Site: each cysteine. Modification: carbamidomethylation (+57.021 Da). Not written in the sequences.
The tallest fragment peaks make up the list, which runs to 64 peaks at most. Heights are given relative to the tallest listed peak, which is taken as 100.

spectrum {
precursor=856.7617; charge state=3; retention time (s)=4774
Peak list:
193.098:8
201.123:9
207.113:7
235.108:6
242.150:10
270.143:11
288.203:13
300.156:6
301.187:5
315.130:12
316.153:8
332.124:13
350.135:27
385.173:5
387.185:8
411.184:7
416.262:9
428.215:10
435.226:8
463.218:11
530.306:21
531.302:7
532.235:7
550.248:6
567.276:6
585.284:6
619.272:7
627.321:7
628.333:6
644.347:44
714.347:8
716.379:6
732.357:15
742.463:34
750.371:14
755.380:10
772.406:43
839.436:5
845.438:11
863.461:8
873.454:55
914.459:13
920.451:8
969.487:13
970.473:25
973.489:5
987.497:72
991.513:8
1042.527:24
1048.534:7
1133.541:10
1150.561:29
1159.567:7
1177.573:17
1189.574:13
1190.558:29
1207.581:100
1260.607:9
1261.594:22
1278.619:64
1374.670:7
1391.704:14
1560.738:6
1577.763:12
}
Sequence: FSDLSSLLQGEIAGYNTQNNQIR - firm, 99%
Chemical formula: C110H174N32O39
Monoisotopic mass: 2567.2616 Da
Error: +0.7 ppm
Explained intensity: 83%
Cleavages seen: 18 of 22
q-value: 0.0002
Protein match: TonB-dependent receptor (PBR_1565, D8DU05)
Organism: Segatella baroniae
Observed mass: 2567.263 Da
Residues the ladder does not order: F1-S2, S6-L7, L8-Q9, I22-R23
Assigned peaks:
201.123: internal LS
207.113: a2
235.108: b2
242.150: internal LQ
288.203: y2
300.156: internal GEI
315.130: internal QGE
316.153: internal SDL
332.124: b3-H2O
350.135: b3
416.262: y3
428.215: internal LQGE
435.226: a4
463.218: b4
530.306: y4
532.235: b5-H2O
550.248: b5
567.276: y9-NH3++
619.272: b6-H2O
627.321: y5-NH3
644.347: y5
732.357: b7-H2O
750.371: b7
755.380: y6-NH3
772.406: y6
845.438: b8-H2O
873.454: y7
969.487: y8-H2O
970.473: y8-NH3
987.497: y8
991.513: b9
1048.534: b10
1133.541: y9-NH3
1150.561: y9
1159.567: b11-H2O
1177.573: b11
1189.574: y10-H2O
1190.558: y10-NH3
1207.581: y10
1260.607: y11-H2O
1261.594: y11-NH3
1278.619: y11
1374.670: y12-NH3
1391.704: y12
1560.738: y14-NH3
1577.763: y14

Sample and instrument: Source species: Segatella baroniae B14. Experimental condition: strain: B14; material: cells; medium: M2-B. Cleaved with trypsin. Instrument: Q Exactive HF (fragmentation by HCD).